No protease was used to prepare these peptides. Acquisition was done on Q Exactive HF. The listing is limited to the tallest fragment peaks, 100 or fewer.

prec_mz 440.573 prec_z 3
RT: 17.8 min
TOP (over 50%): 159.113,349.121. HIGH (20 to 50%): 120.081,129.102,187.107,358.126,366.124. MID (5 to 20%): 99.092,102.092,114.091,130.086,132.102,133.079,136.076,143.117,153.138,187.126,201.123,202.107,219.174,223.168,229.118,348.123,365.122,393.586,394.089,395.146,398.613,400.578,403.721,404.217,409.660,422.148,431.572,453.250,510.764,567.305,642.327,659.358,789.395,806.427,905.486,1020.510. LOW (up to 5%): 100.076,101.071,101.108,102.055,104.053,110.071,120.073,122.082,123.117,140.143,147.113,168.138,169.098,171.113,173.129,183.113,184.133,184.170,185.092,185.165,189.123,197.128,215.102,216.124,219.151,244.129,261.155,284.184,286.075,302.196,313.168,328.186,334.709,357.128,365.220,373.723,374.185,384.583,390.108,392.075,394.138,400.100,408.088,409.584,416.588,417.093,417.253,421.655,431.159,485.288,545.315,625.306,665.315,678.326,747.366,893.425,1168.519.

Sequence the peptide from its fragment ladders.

In neutral form, the 3+ precursor at m/z 440.573 has a mass of 1318.697 Da.

y series, C-terminal residue first, counted from water plus a proton (19.018):
y1 147.113: +128.095 = K
y2 261.155: +114.042 = N
y3 417.253: +156.098 = R
y4 545.315: +128.062 = Q
y5 659.358: +114.043 = N
y6 806.427: +147.069 = F
y7 905.486: +99.059 = V
y8 1020.510: +115.024 = D
Intact peptide (MH+) less the final y ion: 299.19 = a gap (residues unknown)

So far the sequence reads [299.19 Da]DVFNQRNK, with masses in place of the unread parts.

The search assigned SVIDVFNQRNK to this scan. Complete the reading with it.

299.19 Da is SVI, whose residues add up to 299.185.
Whole peptide: calculated 1318.699 Da, measured 1318.697.

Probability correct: 0.99
Fragment matches:
mz,ion
147.113,y1
261.155,y2
417.253,y3
545.315,y4
659.358,y5
806.427,y6
403.721,y6²⁺
905.486,y7
453.250,y7²⁺
1020.510,y8
510.764,y8²⁺
567.305,y9²⁺
187.107,b2
129.102,y1-H2O
130.086,y1-NH3
244.129,y2-NH3
642.327,y5-NH3
789.395,y6-NH3
169.098,b2-H2O
159.113,a2
328.186,int VID
101.071,imm. Q
101.108,imm. K
120.081,imm. F
404.217,y6²⁺ iso1